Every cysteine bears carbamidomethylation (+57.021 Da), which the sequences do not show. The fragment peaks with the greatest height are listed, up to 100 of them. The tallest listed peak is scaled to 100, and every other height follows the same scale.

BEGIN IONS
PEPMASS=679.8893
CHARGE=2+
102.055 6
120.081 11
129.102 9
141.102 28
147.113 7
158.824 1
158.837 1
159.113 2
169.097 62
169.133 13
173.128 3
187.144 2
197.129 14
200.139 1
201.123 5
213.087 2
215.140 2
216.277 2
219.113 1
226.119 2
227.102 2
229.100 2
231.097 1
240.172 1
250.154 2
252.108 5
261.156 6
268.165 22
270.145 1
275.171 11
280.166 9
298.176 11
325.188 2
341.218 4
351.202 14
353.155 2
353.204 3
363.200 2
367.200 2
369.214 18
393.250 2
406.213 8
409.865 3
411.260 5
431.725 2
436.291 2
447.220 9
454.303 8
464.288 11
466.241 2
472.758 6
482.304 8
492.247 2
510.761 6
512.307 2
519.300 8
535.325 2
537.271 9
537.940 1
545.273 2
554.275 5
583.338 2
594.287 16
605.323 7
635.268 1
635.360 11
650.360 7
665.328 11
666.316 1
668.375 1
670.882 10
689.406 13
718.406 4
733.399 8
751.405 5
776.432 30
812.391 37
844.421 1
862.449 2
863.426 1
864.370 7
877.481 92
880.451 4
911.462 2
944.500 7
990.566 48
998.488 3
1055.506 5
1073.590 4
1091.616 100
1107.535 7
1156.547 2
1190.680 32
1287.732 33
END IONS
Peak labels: y11 (1091.616), y9 (877.481), b2 (169.097), y10 (990.566), y13 (1287.732), y12 (1190.680), y8 (776.432), a2 (141.102), b3 (268.165), b4 (369.214), PV internal (197.129), b4-H2O (351.202), y7 (689.406), PV-CO internal (169.133), b5-H2O (464.288), y13-H2O^2+ (635.360), y3 (275.171), PVT internal (298.176), p-H2O^2+ (670.882), y1-H2O (129.102), PVT-H2O internal (280.166), y4 (406.213), y5 (519.300), y1 (147.113), y2-NH3 (201.123), PVTL internal (411.260), a4 (341.218), TL-CO internal (187.144), b3-H2O (250.154), TL internal (215.140), b6 (583.338), PVTLT internal (512.307), y2-H2O (200.139), a3 (240.172)
Peptide call: APVTLTSGILMGAK
Assignment confidence: confident, 99%
Alternative assignments: none in contention
Modified residues: none | Monoisotopic mass: 1357.7639 Da | Share of listed intensity explained: 70% | Bonds covered: 11 of 13 | Protein match: Trafficking kinesin-binding protein 1 (TRAK1, Q9UPV9) | Taxon: Homo sapiens | Precursor neutral mass: 1357.764 Da | Residues whose order the peaks leave open: G8-I9, G12-A13

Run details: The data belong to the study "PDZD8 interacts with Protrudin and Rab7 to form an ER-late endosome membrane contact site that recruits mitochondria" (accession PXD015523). The biological material was derived from Homo sapiens. Sample conditions: strain: HCT116; material: cells; treatment: DSP crosslinking; extract: immunoprecipitation, on-bead tryptic digest. enzyme=trypsin. Acquired on Q Exactive Plus. Charge deconvolution was applied to those fragments whose charge was readable.